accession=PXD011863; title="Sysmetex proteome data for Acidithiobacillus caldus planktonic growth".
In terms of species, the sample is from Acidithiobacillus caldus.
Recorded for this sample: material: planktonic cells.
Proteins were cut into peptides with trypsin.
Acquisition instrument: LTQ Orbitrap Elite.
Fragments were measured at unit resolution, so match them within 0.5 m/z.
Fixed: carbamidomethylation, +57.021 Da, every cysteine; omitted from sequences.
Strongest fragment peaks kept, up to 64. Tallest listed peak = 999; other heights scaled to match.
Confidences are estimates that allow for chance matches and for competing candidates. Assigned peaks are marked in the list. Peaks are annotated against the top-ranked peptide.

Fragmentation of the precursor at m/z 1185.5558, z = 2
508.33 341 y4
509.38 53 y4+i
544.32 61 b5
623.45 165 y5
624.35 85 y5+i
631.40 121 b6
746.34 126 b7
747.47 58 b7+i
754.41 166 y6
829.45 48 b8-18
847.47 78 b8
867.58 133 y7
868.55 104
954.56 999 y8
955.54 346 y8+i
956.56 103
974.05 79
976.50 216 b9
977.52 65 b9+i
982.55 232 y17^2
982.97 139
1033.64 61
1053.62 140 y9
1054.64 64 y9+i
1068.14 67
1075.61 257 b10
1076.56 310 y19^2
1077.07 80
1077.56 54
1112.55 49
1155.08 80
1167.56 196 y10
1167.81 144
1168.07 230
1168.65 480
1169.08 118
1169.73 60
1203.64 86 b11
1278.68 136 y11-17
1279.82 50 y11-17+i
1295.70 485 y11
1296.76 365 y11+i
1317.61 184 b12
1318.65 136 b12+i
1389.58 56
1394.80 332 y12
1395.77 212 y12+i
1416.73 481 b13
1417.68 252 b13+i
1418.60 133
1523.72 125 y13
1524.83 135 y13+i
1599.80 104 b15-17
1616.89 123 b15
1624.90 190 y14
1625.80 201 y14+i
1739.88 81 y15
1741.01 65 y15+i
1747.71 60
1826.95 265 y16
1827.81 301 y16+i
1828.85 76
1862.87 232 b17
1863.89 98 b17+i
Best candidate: FASTHSDTEVQNVSLMDYIGR (99%)
Mods: none | Elemental formula: C101H156N28O36S | Theoretical neutral mass: 2369.0958 Da | Precursor error: +0.5 ppm | Explained intensity: 80% | Source protein: Chaperone protein HtpG (htpG, A0A1E7YLV1) | Protein positions: 402-422 | Protein's organism: Acidithiobacillus caldus | Precursor neutral mass: 2369.097 Da